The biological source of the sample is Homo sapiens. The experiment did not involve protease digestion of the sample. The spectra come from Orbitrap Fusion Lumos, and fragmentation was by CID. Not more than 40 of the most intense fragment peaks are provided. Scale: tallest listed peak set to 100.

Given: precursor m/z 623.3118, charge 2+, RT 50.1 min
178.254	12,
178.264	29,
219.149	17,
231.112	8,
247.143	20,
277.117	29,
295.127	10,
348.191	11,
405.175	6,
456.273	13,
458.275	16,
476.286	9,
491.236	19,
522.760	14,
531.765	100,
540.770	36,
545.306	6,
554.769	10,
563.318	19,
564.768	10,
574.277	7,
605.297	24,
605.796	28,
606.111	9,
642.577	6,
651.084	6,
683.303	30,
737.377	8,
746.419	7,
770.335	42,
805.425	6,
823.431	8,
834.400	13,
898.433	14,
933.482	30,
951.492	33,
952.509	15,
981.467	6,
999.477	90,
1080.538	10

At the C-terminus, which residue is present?
The residue is phenylalanine (F).

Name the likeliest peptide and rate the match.
VFTKSPYQEF, high, 99%

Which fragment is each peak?
  295.127 y2
  683.303 y5
  770.335 y6
  898.433 y7
  999.477 y8
  247.143 b2
  348.191 b3
  476.286 b4
  563.318 b5
  823.431 b7
  951.492 b8
  1080.538 b9
  540.770 b9^2
  277.117 y2-H2O
  405.175 y3-H2O
  981.467 y8-H2O
  491.236 y8-H2O^2
  564.768 y9-H2O^2
  458.275 b4-H2O
  545.306 b5-H2O
  805.425 b7-H2O
  933.482 b8-H2O
  531.765 b9-H2O^2
  219.149 a2

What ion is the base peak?
The ion b9-H2O^2 gives the peak at m/z 531.765; it corresponds to the first 9 residues (VFTKSPYQE), charge 2+ after loss of water.

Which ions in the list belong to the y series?
y2, y5, y6, y7 and y8.

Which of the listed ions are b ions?
b2, b3, b4, b5, b7, b8 and b9.